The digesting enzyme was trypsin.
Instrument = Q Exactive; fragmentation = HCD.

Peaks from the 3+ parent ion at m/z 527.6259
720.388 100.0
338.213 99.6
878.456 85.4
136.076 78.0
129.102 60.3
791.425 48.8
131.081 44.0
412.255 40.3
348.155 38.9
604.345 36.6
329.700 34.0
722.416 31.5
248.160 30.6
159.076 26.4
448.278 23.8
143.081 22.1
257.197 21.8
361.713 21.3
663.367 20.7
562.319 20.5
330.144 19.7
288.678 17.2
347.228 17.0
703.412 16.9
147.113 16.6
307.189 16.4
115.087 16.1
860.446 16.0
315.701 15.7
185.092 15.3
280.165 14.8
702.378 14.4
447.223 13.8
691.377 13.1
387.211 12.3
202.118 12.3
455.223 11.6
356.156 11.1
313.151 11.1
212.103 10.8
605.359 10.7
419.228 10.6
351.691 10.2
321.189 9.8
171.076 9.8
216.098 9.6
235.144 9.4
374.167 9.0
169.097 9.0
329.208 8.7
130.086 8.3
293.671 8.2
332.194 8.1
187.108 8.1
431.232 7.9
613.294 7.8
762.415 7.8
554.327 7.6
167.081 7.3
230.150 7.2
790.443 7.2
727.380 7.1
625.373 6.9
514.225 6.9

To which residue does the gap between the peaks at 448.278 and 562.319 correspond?
A difference of 114.041 is observed; it matches asparagine (N), residue mass 114.043.

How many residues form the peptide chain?
Peptide length = 15 residues.

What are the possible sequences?
KKPSYVSAGTNTVTK - 0.99

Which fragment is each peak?
b2^2+ (129.10), y1-17 (130.09), int(SA-28) (131.08), Y immonium (136.08), y1 (147.11), int(SA) (159.08), int(PS-18) (167.08), int(VS-18) (169.10), int(PS) (185.09), int(VS) (187.11), int(TN) (216.10), y2-18 (230.15), y2 (248.16), b2 (257.20), b5-18^2+ (293.67), int(PSY-18) (330.14), y3 (347.23), int(PSY) (348.16), y7-18^2+ (351.69), int(GTNT) (374.17), b7-17^2+ (387.21), int(PSYV) (447.22), y4 (448.28), y5 (562.32), b5 (604.35), y6 (663.37), y7-18 (702.38), b6 (703.41), y7 (720.39), b7 (790.44), y8 (791.43), y9-18 (860.45), y9 (878.46)

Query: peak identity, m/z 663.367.
m/z 663.367 is assigned as y6, that is, the last 6 residues (TNTVTK), charge 1+.

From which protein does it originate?
Large ribosomal subunit protein eL8 (RpL7A, P46223), residues 136 to 150.